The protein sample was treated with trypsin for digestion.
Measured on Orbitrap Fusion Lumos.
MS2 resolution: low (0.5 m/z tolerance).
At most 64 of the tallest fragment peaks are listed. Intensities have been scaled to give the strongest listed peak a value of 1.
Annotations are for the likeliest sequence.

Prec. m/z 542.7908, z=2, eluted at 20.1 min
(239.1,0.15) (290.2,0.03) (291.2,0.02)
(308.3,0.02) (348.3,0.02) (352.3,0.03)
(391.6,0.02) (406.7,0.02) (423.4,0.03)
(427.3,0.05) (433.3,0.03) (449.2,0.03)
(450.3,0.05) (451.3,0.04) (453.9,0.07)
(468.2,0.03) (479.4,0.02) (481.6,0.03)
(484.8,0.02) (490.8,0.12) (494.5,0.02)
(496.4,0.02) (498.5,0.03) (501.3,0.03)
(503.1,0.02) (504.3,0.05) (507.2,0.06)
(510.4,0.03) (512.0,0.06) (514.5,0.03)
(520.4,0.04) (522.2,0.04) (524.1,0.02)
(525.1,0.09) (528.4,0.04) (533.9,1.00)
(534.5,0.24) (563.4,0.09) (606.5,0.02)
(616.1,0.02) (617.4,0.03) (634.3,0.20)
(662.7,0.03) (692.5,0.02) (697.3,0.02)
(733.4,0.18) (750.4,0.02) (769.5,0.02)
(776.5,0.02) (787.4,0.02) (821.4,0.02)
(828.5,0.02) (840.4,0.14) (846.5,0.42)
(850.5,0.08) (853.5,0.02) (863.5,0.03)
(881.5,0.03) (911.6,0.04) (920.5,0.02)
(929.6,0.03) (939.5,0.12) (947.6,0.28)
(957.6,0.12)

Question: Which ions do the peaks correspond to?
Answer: b2+ (239.1) | y4+ (348.3) | b3+ (352.3) | b4-H2O+ (433.3) | y5+ (449.2) | b4+ (451.3) | b5-H2O+ (504.3) | parent-H2O++ (533.9) | y7+ (563.4) | y8-NH3+ (617.4) | y8+ (634.3) | y9+ (733.4) | b9-H2O+ (776.5) | y10-H2O+ (828.5) | y10+ (846.5) | a10+ (853.5) | b10-H2O+ (863.5) | b10+ (881.5) | b11-H2O+ (920.5) | y11-H2O+ (929.6) | y11+ (947.6)

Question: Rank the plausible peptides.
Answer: HTLVAGGTGSGK, probability 0.99

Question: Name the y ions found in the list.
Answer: y4, y5, y7, y8, y9, y10 and y11.

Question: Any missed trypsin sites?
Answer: Count: 0.

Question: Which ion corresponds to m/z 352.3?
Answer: For m/z 352.3, the assignment is b3+: the first 3 residues (HTL), charge 1+.

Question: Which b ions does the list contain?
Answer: b2, b3, b4 and b10.